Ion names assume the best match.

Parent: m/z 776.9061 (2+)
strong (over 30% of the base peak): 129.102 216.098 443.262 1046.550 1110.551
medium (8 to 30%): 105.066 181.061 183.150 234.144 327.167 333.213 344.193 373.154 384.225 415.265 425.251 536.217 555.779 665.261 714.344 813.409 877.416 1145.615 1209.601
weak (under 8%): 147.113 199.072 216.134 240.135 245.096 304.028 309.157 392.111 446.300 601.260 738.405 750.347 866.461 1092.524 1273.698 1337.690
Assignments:
129.10 → y1-H2O
147.11 → y1
199.07 → b2-NH3
216.10 → b2
216.13 → y2-H2O
234.14 → y2
245.10 → internal PM(ox)
327.17 → b3-NH3
333.21 → y3
344.19 → b3
373.15 → internal PM(ox)Q
415.27 → a4
425.25 → b4-H2O
443.26 → b4
446.30 → y4
536.22 → internal PM(ox)QY
555.78 → y9(2+)
665.26 → internal PM(ox)QYE
738.41 → y6
866.46 → y7
1046.55 → y9-CH4SO
1110.55 → y9
1145.62 → y10-CH4SO
Peptide call: SQKVPM(ox)QYEIVSK [99%]
Modified residues: oxidation on M6; Theoretical neutral mass: 1551.7967 Da; Matched intensity: 81%; Bond coverage: 9 of 12; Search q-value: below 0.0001; Precursor neutral mass: 1551.798 Da; Order not fixed by the main ion series: S1-Q2, P5-M6, Y8-E9

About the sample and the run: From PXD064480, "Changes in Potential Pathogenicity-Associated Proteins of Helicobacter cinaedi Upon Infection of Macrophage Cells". The sample was prepared from Helicobacter cinaedi CCUG 18818 = ATCC BAA-847. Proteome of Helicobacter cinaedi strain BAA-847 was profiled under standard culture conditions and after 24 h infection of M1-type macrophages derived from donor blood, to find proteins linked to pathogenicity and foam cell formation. Recorded for this sample: strain: ATCC BAA-847. The sample was digested using trypsin. The data come from Q Exactive HF.